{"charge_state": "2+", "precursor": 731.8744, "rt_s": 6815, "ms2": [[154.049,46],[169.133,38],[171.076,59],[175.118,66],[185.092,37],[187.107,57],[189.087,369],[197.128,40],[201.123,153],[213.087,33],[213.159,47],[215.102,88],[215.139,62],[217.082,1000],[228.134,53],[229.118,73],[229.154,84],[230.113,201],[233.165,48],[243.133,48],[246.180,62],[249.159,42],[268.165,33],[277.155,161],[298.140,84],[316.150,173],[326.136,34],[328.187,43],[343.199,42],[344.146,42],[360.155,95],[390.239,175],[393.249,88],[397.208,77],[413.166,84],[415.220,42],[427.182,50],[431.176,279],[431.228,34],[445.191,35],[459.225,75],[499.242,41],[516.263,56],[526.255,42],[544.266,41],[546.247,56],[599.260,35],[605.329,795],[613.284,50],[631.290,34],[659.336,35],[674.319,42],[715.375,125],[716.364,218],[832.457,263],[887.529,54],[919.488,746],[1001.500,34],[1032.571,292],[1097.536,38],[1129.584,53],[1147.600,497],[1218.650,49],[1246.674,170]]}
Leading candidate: SEVDLSVQPDFVK (prob. 0.99)
Mods: none | Elemental formula: C65H103N15O23 | Theoretical neutral mass: 1461.7351 Da | Precursor error: -0.6 ppm | Share of listed intensity explained: 79% | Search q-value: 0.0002 | Source protein: Acetolactate synthase (ilvB, O66759) | Protein positions: 497-509 | Organism: Aquifex aeolicus | Observed mass: 1461.734 Da | Order taken from the database: S1-E2, V7-Q8, P9-D10, V12-K13
Ions assigned:
ion	m/z
int. PD-CO	185.092
int. SV	187.107
a(2)	189.087
int. LS	201.123
int. PD	213.087
int. VD	215.102
b(2)	217.082
int. VQ	228.134
int. EV	229.118
y(2)-NH3	229.154
y(2)	246.180
b(3)-H2O	298.140
b(3)	316.150
int. EVD-H2O	326.136
int. VDL	328.187
int. EVD	344.146
int. PDF	360.155
y(3)	393.249
b(4)-H2O	413.166
int. VDLS	415.220
b(4)	431.176
int. PDFV	459.225
a(5)	516.263
b(5)-H2O	526.255
b(5)	544.266
y(5)	605.329
b(6)-H2O	613.284
b(6)	631.290
y(6)-H2O	715.375
y(6)-NH3	716.364
y(7)	832.457
y(8)	919.488
y(9)	1032.571
y(10)-H2O	1129.584
y(10)	1147.600
y(11)	1246.674

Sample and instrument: The sample is from Aquifex aeolicus. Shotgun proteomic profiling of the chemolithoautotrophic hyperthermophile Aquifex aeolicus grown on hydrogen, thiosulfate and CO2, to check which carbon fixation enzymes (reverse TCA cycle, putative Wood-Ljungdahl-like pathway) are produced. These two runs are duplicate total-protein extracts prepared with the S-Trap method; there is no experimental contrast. Experimental condition: strain: VF5; material: cells; medium: SME mineral medium with thiosulfate under H2/CO2; time: late exponential phase; extract: total protein extract (5% SDS), S-Trap digestion. For digestion, trypsin was used. Instrument: Q Exactive; fragmentation: HCD.